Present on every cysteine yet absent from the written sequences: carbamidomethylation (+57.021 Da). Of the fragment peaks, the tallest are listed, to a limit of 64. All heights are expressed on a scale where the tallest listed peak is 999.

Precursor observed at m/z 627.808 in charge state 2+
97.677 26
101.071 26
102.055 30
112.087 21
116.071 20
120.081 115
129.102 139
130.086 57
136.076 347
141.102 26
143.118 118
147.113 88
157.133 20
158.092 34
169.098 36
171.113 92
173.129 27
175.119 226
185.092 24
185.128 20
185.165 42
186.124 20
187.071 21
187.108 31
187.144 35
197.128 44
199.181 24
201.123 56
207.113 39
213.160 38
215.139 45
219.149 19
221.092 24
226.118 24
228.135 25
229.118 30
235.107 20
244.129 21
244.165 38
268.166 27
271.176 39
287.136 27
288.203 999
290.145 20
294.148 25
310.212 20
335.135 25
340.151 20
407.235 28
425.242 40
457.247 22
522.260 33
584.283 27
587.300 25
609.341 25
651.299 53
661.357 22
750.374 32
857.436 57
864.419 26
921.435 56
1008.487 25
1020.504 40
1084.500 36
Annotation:
- y1, 147.113
- y2, 294.148
- y3, 407.235
- y4, 522.260
- y5, 651.299
- y6, 750.374
- y7, 864.419
- y8, 921.435
- y9, 1084.500
- b2, 171.113
- y1-H2O, 129.102
- y1-NH3, 130.086
- y8-CH4SO, 857.436
- y9-CH4SO, 1020.504
- a2, 143.118
- internal-YGN, 335.135
- immonium E, 102.055
- immonium Y, 136.076
Hits:
  VAYGNVEDLM[Oxidation]K	almost certain, 99%
Mods: oxidation on M10
Formula: C54H87N13O19S
Calculated mass: 1253.5962 Da
Cleavages seen: 9 of 10
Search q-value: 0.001
Measured neutral mass: 1253.601 Da
Order taken from the database: V1-A2

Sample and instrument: Peptides were produced with trypsin as the protease. Note that the data were acquired on Q Exactive Plus with HCD fragmentation.